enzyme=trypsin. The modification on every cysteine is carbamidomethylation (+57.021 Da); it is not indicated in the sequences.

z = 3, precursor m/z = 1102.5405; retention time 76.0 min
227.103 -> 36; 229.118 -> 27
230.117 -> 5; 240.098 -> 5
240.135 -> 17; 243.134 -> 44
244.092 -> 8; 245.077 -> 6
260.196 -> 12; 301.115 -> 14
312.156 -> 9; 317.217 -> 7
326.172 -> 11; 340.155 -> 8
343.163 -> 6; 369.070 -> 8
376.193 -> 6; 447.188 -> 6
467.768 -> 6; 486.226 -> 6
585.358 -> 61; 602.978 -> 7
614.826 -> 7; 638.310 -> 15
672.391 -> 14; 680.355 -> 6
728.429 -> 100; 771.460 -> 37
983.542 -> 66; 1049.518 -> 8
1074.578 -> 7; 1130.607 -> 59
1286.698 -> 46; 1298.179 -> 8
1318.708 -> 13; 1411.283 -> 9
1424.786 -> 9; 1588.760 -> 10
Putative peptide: EILDQGM[Oxidation]ESDGFIFNLGHGVFPDVSPEVLK
Conf.: 0.90
Modified residues: oxidation on M7
Cleavages seen: 8 of 29
Measured neutral mass: 3304.600 Da
Order taken from the database: E1-I2, L3-H18, G19-V20, P22-D23, P26-V28, L29-K30
Fragment annotation: 983.542 -> y9 | 585.358 -> y5 | 1130.607 -> y10 | 1286.698 -> y12 | 243.134 -> b2 | 771.460 -> y7 | 227.103 -> internal PE | 229.118 -> internal LD | 638.310 -> b6-H2O | 672.391 -> y6 | 301.115 -> internal DQG | 260.196 -> y2 | 326.172 -> internal PEV | 312.156 -> internal PDV | 244.092 -> internal DQ